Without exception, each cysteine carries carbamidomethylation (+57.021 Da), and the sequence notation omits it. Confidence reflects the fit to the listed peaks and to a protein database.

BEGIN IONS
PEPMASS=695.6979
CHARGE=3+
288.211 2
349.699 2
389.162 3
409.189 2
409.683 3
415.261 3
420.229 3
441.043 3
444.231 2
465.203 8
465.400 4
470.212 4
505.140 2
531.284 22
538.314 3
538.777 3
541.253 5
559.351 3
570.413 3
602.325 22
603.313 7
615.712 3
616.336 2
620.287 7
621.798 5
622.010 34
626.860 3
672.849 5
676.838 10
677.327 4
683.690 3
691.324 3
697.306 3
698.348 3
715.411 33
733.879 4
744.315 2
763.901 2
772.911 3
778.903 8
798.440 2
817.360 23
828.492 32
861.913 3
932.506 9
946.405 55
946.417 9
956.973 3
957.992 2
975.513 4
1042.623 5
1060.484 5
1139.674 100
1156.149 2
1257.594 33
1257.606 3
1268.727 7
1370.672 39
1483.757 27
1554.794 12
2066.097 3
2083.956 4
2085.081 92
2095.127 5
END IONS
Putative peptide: GGHFAAFEEPK[+86.0368]LLAQDIR (90%)
Modified residues: hydroxyisobutyrylation on K11; Formula: C95H145N25O28; Calculated monoisotopic mass: 2084.0691 Da; Share of listed intensity explained: 75%; Cleavages seen: 9 of 17; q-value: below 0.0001; Taxon: Mus musculus; Measured neutral mass: 2084.072 Da; Order not shown by the fragments: G1-A5, F7-E8, Q15-R18
Ions assigned: 349.699: y(6)-NH3 2+, 409.189: b(8) 2+, 470.212: b(5), 531.284: y(4), 541.253: b(6), 602.325: y(5), 620.287: b(11)-H2O 2+, 676.838: b(12)-H2O 2+, 677.327: b(12)-NH3 2+, 715.411: y(6), 772.911: y(12) 2+, 817.360: b(8), 828.492: y(7), 946.405: b(9), 1042.623: y(8), 1139.674: y(9), 1257.594: b(11), 1268.727: y(10), 1370.672: b(12), 1483.757: b(13), 1554.794: b(14), 2085.081: parent

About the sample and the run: The sample is from Mus musculus. Sample details: material: kidney. Enzyme: trypsin. The instrument in this experiment was timsTOF Pro. Processing: isotope clusters collapsed and converted to charge 1; other peaks left as measured.